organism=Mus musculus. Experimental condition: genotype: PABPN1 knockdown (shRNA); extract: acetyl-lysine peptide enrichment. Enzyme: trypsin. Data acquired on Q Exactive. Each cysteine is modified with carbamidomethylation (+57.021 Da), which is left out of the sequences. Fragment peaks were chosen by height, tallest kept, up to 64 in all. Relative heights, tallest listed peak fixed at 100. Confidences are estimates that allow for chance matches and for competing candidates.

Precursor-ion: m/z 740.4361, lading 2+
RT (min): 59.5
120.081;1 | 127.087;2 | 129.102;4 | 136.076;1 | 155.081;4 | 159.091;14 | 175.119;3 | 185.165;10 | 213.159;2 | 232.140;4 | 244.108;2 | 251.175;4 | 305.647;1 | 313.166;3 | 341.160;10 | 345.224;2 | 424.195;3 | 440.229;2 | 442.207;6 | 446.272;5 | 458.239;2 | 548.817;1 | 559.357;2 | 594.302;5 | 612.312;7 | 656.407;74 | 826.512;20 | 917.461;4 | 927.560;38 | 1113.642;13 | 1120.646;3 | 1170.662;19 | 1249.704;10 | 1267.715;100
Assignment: LVPGWTK[Acetyl]PITIGR, 99%
PTMs: acetylation on K7
Monoisotopic mass: 1478.8609 Da
Precursor mass error: -2.2 ppm
Matched intensity: 92%
Residues the ladder does not order: L1-V2
Interpreted peaks:
120.081;1 "?" | 127.087;2 "internal PG-CO" | 129.102;4 "?" | 136.076;1 "?" | 155.081;4 "internal PG" | 159.091;14 "Imm-W" | 175.119;3 "y1" | 185.165;10 "a2" | 213.159;2 "b2" | 232.140;4 "y2" | 244.108;2 "internal GW" | 251.175;4 "?" | 305.647;1 "?" | 313.166;3 "?" | 341.160;10 "internal PGW" | 345.224;2 "y3" | 424.195;3 "?" | 440.229;2 "internal VPGW" | 442.207;6 "internal PGWT" | 446.272;5 "y4" | 458.239;2 "internal WTK[Acetyl]" | 548.817;1 "?" | 559.357;2 "y5" | 594.302;5 "?" | 612.312;7 "internal PGWTK[Acetyl]" | 656.407;74 "y6" | 826.512;20 "y7" | 917.461;4 "?" | 927.560;38 "y8" | 1113.642;13 "y9" | 1120.646;3 "?" | 1170.662;19 "y10" | 1249.704;10 "y11-H2O" | 1267.715;100 "y11"